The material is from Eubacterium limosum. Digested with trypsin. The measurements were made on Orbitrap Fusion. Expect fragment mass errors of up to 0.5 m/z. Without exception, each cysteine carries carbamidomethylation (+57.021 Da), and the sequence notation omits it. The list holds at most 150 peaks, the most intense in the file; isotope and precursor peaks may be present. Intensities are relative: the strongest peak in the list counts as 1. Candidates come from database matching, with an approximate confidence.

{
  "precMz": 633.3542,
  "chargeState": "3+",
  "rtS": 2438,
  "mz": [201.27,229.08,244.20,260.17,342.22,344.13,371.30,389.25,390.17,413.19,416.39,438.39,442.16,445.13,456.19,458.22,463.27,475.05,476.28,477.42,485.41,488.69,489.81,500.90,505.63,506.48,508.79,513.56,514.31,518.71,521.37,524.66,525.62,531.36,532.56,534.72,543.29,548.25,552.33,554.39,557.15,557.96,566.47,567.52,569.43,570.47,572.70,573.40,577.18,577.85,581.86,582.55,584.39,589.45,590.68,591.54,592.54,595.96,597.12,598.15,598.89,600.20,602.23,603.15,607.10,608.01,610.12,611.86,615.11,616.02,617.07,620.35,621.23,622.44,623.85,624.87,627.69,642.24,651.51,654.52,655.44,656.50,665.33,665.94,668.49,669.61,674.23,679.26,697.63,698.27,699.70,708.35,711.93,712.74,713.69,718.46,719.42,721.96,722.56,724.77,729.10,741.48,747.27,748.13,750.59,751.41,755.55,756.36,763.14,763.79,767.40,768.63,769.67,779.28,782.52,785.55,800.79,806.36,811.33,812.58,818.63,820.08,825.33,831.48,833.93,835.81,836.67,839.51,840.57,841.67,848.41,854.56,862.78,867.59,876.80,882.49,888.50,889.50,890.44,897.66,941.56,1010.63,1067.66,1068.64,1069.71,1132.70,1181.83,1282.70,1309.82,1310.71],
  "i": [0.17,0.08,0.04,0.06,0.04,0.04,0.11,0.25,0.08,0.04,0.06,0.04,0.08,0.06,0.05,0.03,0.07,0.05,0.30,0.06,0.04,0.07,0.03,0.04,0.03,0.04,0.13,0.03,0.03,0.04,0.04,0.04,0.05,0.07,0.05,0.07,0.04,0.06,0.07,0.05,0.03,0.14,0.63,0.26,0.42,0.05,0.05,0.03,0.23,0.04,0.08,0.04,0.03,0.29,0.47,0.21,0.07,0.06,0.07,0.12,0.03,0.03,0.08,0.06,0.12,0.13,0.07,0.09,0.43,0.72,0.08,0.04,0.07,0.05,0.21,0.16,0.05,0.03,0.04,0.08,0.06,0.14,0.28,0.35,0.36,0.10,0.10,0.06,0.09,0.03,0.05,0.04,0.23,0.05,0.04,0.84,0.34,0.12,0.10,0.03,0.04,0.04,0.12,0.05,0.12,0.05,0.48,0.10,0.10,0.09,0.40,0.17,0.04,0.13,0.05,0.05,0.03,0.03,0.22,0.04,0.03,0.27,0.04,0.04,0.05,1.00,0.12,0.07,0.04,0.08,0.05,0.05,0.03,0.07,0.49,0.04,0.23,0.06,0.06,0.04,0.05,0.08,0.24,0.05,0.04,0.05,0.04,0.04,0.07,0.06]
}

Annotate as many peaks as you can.
a2 (201.27), y2 (260.17), b3 (342.22), y3-H2O (371.30), y3 (389.25), y3 M+1 (390.17), b8²⁺ (442.16), y4 (476.28), y4 M+1 (477.42), y9²⁺ (508.79), b5-NH3 (552.33), y10²⁺ (566.47), b5 (569.43), b5 M+1 (570.47), y5 (589.45), b11²⁺ (590.68), y11-H2O²⁺ (607.10), y11²⁺ (616.02), y12-H2O²⁺ (656.50), y12²⁺ (665.33), b6 (668.49), b6 M+1 (669.61), b13²⁺ (711.93), y6 (718.46), y6 M+1 (719.42), y13²⁺ (721.96), b7-NH3 (750.59), b7-NH3 M+1 (751.41), b14²⁺ (755.55), b7 (767.40), y14²⁺ (779.28), b15²⁺ (820.08), y7 (831.48), y15²⁺ (835.81), b16²⁺ (876.80), b8 (882.49), y8 (888.50), y8 M+1 (889.50), b9 (1010.63), b10 (1067.66), b10 M+1 (1068.64), b12 (1309.82), b12 M+1 (1310.71)

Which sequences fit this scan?
DILNIVVDQGIEISEIK
Est. probability: 99%

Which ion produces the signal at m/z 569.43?
The ion at m/z 569.43 is b5, corresponding to the first 5 residues (DILNI), charge 1+.

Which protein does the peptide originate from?
FGGY-family carbohydrate kinase (PTZ04_06775, A0ABT5UM14), residues 162 to 178; the same sequence is also encoded elsewhere (other genes: 1).

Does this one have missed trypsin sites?
None.